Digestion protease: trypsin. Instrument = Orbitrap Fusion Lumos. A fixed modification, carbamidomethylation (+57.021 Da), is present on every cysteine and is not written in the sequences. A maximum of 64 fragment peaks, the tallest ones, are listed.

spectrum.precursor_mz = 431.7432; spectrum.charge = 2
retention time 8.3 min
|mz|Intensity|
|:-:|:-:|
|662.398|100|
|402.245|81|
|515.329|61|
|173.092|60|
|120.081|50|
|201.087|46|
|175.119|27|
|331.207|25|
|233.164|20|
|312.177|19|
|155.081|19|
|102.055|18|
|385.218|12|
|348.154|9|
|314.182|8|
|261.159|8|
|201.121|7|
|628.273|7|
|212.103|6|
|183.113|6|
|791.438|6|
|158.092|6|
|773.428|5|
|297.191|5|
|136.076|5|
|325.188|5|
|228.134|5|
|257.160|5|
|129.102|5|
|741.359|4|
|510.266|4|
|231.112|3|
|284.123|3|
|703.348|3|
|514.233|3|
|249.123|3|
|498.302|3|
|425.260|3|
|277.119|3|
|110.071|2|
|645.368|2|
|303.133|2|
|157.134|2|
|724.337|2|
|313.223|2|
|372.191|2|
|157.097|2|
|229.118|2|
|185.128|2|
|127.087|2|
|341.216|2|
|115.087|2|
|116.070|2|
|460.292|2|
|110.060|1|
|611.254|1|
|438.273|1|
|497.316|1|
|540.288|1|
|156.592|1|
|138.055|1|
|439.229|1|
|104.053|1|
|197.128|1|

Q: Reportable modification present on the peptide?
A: No.

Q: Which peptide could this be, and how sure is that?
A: AEFLAGVR, near certain, 99%

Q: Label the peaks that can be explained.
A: 102.055: Imm-E; 120.081: Imm-F; 129.102: int GV-CO; 157.097: int GV; 157.134: int LA-CO; 158.092: y1-NH3; 173.092: a2; 175.119: y1; 185.128: int LA; 201.087: b2; 228.134: int AGV; 233.164: int FL-CO; 249.123: int EF-CO; 257.160: y2-NH3; 261.159: int FL; 277.119: int EF; 314.182: y3-NH3; 331.207: y3; 341.216: int LAGV; 348.154: b3; 385.218: y4-NH3; 402.245: y4; 498.302: y5-NH3; 515.329: y5; 645.368: y6-NH3; 662.398: y6; 773.428: y7-H2O; 791.438: y7

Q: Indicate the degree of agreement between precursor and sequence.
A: The calculated m/z is 431.7427, so the error is +1.2 ppm.

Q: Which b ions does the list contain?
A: b2 and b3.

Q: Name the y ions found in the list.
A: y1, y3, y4, y5, y6 and y7.

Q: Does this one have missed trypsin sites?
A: No, none.